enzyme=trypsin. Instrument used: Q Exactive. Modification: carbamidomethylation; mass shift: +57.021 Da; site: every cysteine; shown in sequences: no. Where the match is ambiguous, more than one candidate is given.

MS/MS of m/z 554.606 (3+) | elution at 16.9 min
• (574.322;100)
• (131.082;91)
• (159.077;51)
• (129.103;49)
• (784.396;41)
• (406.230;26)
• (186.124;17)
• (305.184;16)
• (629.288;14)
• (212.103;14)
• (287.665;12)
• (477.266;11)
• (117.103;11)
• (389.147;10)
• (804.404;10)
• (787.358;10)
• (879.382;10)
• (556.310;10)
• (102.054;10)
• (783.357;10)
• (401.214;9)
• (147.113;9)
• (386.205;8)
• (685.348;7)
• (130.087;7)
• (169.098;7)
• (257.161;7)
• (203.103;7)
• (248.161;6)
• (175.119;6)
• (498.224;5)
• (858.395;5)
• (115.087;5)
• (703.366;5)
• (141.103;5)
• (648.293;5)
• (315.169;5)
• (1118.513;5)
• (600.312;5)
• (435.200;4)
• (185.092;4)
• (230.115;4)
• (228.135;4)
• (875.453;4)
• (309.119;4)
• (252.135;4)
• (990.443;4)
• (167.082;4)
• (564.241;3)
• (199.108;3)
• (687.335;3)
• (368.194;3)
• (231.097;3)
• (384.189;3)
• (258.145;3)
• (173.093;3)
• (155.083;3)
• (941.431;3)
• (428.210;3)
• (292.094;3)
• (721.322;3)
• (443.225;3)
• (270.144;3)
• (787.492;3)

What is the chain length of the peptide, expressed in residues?
Peptide length = 18 residues.

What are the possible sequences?
1. SAAGKEGADATEPATGTK | almost certain, 99%

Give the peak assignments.
Imm-E = 102.054, y1-H2O = 129.103, y1-NH3 = 130.087, a2 = 131.082, int. PA-CO = 141.103, y1 = 147.113, int. AT-H2O = 155.083, b2 = 159.077, int. PA = 169.098, int. AT = 173.093, int. GK = 186.124, int. TE-CO = 203.103, b3-H2O = 212.103, b3 = 230.115, int. TE = 231.097, y2 = 248.161, int. PAT-H2O = 252.135, int. AGK = 257.161, int. KE = 258.145, int. PAT = 270.144, y6²⁺ = 287.665, y3 = 305.184, int. GKE = 315.169, int. AGKE = 386.205, y4 = 406.230, y5 = 477.266, y6-H2O = 556.310, y6 = 574.322, y7-H2O = 685.348, y7 = 703.366, b9 = 787.358, y8 = 804.404, b10 = 858.395, y9 = 875.453, b11-H2O = 941.431